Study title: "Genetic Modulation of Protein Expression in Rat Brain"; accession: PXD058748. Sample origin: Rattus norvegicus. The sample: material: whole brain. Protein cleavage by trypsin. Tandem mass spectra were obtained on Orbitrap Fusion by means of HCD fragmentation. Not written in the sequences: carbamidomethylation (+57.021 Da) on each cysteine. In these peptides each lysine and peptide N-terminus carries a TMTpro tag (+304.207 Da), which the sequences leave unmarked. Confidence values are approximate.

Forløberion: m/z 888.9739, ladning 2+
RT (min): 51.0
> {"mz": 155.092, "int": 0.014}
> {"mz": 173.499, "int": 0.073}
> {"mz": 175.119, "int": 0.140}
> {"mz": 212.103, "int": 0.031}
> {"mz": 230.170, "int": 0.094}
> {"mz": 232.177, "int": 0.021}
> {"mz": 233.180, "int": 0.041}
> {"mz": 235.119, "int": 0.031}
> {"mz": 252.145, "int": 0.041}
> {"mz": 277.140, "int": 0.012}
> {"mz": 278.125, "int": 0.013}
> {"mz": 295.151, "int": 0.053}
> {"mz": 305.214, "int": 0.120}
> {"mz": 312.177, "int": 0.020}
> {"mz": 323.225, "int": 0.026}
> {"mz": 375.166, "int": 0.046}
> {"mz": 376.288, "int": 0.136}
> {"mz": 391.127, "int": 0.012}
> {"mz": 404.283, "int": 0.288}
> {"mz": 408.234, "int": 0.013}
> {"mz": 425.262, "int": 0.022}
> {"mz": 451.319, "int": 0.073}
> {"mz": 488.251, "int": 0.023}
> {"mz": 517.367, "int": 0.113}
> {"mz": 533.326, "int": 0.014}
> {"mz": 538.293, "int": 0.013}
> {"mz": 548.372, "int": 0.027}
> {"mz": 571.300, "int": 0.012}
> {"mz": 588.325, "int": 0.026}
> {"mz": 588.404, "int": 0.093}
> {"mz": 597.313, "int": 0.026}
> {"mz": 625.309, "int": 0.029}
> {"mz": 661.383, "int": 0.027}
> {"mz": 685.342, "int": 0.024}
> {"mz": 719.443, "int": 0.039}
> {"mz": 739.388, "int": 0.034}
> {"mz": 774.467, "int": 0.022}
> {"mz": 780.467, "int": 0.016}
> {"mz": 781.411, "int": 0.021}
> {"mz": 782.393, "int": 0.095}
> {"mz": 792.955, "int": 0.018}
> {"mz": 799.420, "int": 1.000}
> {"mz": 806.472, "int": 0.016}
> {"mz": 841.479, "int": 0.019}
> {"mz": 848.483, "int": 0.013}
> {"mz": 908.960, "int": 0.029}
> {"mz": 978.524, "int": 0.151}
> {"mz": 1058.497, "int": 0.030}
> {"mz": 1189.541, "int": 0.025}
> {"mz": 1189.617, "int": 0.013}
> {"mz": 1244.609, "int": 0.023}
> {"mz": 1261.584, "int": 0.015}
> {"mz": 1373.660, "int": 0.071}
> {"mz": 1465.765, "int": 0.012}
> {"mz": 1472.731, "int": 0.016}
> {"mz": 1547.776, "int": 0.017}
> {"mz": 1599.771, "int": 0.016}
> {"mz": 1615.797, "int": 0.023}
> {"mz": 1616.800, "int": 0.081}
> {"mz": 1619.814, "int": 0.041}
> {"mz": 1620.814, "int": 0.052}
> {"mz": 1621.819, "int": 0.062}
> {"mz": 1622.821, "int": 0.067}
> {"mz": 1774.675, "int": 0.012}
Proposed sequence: VLAMSGDPNYLHR (99%)
Modified residues: only the fixed ones; Calculated mass: 1775.9313 Da; Cleavages seen: 10 of 12; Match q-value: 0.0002; Residues whose order the peaks leave open: G6-D7, P8-N9
Ions assigned: 175.119 y1, 312.177 y2, 425.262 y3, 588.325 y4, 799.420 y6, 1058.497 y9, 1189.541 y10, 1373.660 y12, 404.283 b1, 517.367 b2, 588.404 b3, 719.443 b4, 806.472 b5, 978.524 b7, 1189.617 b9, 1465.765 b11, 295.151 y2-NH3, 408.234 y3-NH3, 571.300 y4-NH3, 685.342 y5-NH3, 782.393 y6-NH3, 376.288 a1, 212.103 internal PN, 375.166 internal PNY, 391.127 internal MSGD, 488.251 internal PNYL, 625.309 internal PNYLH, 305.214 cleaved tag